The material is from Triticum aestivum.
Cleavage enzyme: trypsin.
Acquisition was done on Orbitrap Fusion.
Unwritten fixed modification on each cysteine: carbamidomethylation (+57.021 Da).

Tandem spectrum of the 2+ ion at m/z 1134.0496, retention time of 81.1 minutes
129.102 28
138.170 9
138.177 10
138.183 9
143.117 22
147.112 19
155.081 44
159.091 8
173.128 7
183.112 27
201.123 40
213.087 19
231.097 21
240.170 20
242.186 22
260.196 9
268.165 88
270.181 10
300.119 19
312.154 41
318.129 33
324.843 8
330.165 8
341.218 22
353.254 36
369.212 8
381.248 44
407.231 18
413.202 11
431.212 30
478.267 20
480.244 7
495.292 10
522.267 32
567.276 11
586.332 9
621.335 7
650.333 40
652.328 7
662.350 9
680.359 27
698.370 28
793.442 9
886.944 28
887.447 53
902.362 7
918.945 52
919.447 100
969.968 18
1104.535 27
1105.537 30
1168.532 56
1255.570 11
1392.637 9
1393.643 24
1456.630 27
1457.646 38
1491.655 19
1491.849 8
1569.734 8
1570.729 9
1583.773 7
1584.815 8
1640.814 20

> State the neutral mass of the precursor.
2266.085 Da, where the mass equals 2 times (m/z − 1.00728).

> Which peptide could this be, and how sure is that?
LSETPGLINSSPYEEGWM[+15.9949]IK
Reliability: almost certain, 99%

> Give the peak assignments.
y1-H2O = 129.102; y1 = 147.112; Imm-W = 159.091; a2 = 173.128; b2-H2O = 183.112; b2 = 201.123; y2-H2O = 242.186; y2 = 260.196; int. PGL = 268.165; int. SET-H2O = 300.119; b3-H2O = 312.154; int. SET = 318.129; b3 = 330.165; int. LIN = 341.218; int. TPGL = 369.212; int. PGLI = 381.248; y3 = 407.231; b4-H2O = 413.202; b4 = 431.212; int. PGLIN = 495.292; b6-H2O = 567.276; y5-CH4SO = 586.332; y5 = 650.333; b7-H2O = 680.359; b7 = 698.370; b8-H2O = 793.442; y16-CH4SO++ = 886.944; y16-CH4SO++ iso1 = 887.447; y16++ = 918.945; y16++ iso1 = 919.447; y9-CH4SO = 1104.535; y9-CH4SO iso1 = 1105.537; y9 = 1168.532; y10 = 1255.570; y12-CH4SO = 1392.637; y12 = 1456.630; y13 = 1569.734; y13 iso1 = 1570.729

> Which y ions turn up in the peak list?
y1, y2, y3, y5, y9, y10, y12, y13 and y16.

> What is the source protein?
Glycine cleavage system H protein (LOC543355, A0A3B6NSE8), residues 117 to 136.